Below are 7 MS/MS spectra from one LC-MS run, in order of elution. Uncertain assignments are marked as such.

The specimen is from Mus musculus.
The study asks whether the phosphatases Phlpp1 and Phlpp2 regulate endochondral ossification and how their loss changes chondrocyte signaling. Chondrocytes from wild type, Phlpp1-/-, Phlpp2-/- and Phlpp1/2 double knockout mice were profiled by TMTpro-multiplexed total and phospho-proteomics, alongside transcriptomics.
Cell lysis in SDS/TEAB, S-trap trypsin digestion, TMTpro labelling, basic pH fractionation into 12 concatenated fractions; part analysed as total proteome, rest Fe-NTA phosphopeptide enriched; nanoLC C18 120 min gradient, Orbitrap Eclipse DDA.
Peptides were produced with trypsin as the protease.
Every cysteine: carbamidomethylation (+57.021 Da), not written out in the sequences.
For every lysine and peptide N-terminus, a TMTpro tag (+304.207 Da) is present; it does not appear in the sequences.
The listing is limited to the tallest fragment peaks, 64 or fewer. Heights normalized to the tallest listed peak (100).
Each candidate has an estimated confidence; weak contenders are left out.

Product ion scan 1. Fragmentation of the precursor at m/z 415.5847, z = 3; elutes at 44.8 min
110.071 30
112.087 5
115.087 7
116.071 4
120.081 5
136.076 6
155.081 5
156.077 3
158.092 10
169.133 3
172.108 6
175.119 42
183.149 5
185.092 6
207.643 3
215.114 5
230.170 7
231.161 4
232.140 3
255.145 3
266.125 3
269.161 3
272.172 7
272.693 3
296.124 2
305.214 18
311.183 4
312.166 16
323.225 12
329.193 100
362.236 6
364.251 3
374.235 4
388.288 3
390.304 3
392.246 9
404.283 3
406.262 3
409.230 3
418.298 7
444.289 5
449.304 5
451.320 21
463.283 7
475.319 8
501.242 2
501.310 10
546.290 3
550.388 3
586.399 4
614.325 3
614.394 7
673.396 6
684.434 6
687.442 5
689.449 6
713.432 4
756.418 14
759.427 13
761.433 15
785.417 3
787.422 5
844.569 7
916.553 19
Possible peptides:
- RGILGDPGR | 95%
Modified residues: only the fixed ones | Theoretical neutral mass: 1243.7322 Da | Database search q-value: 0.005 | Neutral mass: 1243.732 Da
Matched peaks: 175.119 y1+, 232.140 y2+, 329.193 y3+, 501.242 y5+, 614.325 y6+, 231.161 b1++, 916.553 b6+, 158.092 y1-NH3+, 215.114 y2-NH3+, 311.183 y3-H2O+, 312.166 y3-NH3+, 501.310 b2-NH3+, 614.394 b3-NH3+, 155.081 internal PG, 112.087 immonium R-NH3, 305.214 intact tag

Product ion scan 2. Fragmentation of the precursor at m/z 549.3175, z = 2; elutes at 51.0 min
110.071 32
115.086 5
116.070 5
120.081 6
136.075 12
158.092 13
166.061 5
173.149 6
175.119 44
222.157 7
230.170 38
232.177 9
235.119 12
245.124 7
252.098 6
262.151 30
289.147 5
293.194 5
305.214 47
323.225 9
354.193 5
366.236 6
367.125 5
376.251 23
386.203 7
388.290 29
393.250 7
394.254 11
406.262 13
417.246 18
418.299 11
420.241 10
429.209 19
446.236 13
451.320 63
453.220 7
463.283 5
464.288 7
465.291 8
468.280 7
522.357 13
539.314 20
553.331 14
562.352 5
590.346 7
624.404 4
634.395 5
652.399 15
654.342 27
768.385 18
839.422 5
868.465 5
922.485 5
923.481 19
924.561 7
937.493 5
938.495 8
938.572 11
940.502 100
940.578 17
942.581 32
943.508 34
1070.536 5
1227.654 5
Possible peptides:
- TFVPSSR | 45%
- FSLPSSR | 10%
Neutral mass: 1096.620 Da
Matched peaks (top candidate): 175.119 y1+, 262.151 y2+, 446.236 y4+, 406.262 b1+, 553.331 b2+, 652.399 b3+, 158.092 y1-NH3+, 245.124 y2-NH3+, 429.209 y4-NH3+, 634.395 b3-H2O+, 624.404 a3+, 120.081 immonium F, 305.214 intact tag

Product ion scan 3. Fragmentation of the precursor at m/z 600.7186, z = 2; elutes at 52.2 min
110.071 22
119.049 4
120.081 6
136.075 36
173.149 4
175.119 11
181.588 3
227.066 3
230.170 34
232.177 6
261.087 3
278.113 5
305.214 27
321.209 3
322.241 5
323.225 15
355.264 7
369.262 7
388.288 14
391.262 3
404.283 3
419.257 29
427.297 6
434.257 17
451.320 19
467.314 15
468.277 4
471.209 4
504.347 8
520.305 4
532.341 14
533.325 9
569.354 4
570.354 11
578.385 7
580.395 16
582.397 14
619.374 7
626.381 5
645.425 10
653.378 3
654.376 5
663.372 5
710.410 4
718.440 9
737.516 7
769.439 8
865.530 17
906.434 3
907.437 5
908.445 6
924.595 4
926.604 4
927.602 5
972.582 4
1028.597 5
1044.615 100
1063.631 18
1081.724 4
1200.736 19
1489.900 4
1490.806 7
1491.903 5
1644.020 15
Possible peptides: no peptide assigned
Neutral mass: 1199.423 Da

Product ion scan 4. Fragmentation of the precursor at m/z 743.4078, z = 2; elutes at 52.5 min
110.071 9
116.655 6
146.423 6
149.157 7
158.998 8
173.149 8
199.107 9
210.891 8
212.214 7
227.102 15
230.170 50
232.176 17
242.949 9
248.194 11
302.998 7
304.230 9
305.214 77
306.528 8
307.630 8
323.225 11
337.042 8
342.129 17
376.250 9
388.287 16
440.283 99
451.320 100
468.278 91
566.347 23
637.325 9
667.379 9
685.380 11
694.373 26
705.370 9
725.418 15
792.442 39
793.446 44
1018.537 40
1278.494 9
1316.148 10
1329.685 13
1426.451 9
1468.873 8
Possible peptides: none found
Neutral mass: 1484.801 Da

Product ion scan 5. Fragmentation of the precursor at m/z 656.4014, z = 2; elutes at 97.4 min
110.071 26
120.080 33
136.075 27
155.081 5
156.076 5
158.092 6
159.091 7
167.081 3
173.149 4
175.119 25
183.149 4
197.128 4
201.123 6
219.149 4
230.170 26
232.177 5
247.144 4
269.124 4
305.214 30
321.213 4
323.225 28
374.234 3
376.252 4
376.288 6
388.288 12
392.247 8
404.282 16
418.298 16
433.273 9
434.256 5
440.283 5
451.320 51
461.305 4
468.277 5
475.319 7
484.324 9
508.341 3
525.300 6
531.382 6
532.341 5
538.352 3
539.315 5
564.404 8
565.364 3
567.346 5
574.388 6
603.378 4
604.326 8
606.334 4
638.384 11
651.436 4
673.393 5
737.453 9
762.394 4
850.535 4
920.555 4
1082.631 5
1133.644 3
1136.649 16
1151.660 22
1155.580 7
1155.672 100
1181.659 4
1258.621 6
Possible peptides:
- SFVVLSSLR | 70%
Neutral mass: 1310.788 Da
Matched peaks: 175.119 y1+, 920.555 y8+, 392.247 b1+, 539.315 b2+, 638.384 b3+, 737.453 b4+, 850.535 b5+, 158.092 y1-NH3+, 120.080 immonium F, 305.214 intact tag

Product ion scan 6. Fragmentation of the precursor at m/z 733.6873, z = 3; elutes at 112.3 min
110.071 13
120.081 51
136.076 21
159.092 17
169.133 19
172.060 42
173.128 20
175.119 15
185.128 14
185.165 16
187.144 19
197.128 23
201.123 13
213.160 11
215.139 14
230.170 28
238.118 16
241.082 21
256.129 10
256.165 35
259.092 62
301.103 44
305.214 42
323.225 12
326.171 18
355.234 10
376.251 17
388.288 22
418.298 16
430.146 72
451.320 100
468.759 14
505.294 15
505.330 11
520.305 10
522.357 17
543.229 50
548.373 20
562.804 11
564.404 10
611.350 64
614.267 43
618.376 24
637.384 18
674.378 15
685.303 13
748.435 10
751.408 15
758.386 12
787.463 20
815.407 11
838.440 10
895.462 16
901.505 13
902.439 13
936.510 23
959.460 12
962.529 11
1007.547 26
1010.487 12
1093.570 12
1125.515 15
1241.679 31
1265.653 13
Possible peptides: none found
Neutral mass: 2198.040 Da

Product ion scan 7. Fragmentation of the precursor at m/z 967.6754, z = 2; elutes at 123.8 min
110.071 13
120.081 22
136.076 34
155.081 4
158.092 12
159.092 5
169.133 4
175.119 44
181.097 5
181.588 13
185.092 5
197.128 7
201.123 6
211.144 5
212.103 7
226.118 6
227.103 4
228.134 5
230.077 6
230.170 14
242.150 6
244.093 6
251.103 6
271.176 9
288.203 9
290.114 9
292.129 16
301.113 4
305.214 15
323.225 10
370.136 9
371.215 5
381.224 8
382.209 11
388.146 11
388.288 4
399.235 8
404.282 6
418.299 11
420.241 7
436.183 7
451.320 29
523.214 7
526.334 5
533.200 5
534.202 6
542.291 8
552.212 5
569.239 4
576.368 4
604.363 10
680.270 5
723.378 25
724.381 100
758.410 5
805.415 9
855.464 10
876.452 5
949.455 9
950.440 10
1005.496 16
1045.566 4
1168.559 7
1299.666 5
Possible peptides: no reliable match
Neutral mass: 1933.336 Da